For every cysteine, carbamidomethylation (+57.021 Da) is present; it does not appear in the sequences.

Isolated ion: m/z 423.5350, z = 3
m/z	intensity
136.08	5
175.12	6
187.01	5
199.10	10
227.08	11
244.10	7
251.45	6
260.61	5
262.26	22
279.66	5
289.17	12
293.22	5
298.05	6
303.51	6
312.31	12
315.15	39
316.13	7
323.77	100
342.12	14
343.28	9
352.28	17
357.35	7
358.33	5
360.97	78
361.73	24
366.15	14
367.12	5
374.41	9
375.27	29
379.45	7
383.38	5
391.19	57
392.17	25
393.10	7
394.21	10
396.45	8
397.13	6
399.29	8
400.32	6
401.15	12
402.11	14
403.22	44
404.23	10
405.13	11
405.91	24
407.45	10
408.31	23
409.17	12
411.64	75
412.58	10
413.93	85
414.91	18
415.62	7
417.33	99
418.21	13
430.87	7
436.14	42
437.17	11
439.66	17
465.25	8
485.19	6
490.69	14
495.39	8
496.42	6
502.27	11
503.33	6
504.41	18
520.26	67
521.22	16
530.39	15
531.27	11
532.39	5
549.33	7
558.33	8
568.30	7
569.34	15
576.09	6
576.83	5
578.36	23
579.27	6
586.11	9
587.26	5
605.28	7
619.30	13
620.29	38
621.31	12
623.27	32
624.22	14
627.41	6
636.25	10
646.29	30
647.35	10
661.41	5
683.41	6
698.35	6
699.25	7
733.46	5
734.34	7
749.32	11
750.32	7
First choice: LFHSTYEESR
Confidence: confident, 99%
Modifications: none; Residues the ladder does not order: F2-H3
Labelled peaks:
136.08	imm(Y)
175.12	y1
262.26	y2
342.12	y5 2+
375.27	b6 2+
391.19	y3
436.14	y7 2+
439.66	b7 2+
485.19	b4
502.27	y4-H2O
504.41	b8 2+
520.26	y4
521.22	y4 isotope
578.36	y9 2+
683.41	y5
749.32	b6

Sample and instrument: Organism: Ceratopteris richardii. Protease: trypsin. Tandem mass spectra were obtained on Orbitrap Fusion. MS2 resolution: low (0.5 m/z tolerance).